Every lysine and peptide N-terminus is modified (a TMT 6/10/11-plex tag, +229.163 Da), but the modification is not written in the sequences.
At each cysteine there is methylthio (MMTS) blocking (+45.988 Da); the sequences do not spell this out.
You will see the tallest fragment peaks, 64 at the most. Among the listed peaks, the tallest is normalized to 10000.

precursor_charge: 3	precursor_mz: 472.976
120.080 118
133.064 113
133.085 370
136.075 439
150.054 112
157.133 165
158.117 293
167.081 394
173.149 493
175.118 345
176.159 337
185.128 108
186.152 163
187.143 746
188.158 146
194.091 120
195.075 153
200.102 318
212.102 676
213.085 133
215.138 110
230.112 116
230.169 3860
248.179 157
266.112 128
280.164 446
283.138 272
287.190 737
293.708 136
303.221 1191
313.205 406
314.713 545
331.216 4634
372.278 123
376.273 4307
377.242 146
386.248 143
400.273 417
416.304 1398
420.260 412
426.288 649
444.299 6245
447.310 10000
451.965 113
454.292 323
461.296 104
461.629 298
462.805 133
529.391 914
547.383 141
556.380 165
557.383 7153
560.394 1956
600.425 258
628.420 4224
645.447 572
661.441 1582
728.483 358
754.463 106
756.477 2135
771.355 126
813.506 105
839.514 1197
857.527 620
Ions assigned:
  376.27 y1 +K
  447.31 y2 +A
  560.39 y3 +L
  661.44 y4 +T
  331.22 b1 +T
  444.30 b2 +L
  557.38 b3 +L
  628.42 b4 +A
  756.48 b5 +Q
  857.53 b6 +T
  386.25 y5-H2O^2+
  426.29 b2-H2O
  839.51 b6-H2O
  303.22 a1
  416.30 a2
  529.39 a3
  600.43 a4
  728.48 a5
  157.13 internal LA-CO
  185.13 internal LA
  187.14 internal TL-CO
  200.10 internal AQ
  212.10 internal QT-H2O
  215.14 internal TL
  230.11 internal QT
  230.17 whole tag
Leading candidate: TLLAQTLAK (99%)
Mods: only the fixed ones; Monoisotopic mass: 1415.9117 Da; Cleavages seen: 8 of 8; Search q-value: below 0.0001; Residues whose order the peaks leave open: none

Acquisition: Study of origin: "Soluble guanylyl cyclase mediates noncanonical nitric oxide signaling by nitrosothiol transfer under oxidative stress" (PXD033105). The study covers Mus musculus and Rattus norvegicus. The digest was prepared with trypsin. Measurements were performed with Q Exactive HF as the instrument.